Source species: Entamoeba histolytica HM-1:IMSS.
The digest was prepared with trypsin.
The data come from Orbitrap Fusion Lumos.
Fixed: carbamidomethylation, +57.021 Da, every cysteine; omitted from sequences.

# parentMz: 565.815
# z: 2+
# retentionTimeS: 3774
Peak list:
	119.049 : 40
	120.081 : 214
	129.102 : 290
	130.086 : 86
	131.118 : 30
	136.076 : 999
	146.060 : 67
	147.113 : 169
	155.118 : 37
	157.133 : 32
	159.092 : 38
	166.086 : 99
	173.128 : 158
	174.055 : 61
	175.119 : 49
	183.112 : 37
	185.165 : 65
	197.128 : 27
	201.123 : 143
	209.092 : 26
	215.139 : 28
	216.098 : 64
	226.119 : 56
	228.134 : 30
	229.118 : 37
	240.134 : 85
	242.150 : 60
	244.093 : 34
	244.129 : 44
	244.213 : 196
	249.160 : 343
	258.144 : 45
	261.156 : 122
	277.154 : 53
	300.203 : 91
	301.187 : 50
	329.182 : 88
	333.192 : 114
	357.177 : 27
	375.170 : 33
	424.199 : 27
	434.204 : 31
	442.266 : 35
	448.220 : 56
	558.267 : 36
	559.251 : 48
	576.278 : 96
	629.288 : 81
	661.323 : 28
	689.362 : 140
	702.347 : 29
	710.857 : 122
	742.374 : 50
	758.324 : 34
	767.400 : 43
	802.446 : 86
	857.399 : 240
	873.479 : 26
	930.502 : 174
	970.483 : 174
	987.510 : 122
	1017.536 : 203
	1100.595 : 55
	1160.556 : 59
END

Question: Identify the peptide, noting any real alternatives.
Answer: LSGALIQDWK
Estimated confidence: almost certain, 99%

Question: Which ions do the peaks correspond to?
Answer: y1-H2O 129.10, y9 1017.54, y8 930.50, y1 147.11, a2 173.13, b2 201.12, y5 689.36, y2 333.19, y4 576.28, b4 329.18, y1-NH3 130.09, y6 802.45, b3-H2O 240.13, internal SGA 216.10, internal GAL 242.15, y3 448.22, a4 301.19, y4-NH3 559.25, b3 258.14, Imm-W 159.09, b2-H2O 183.11, y4-H2O 558.27, b5 442.27, internal IQD 357.18, y7 873.48

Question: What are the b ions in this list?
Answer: b2, b3, b4 and b5.

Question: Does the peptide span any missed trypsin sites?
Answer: None.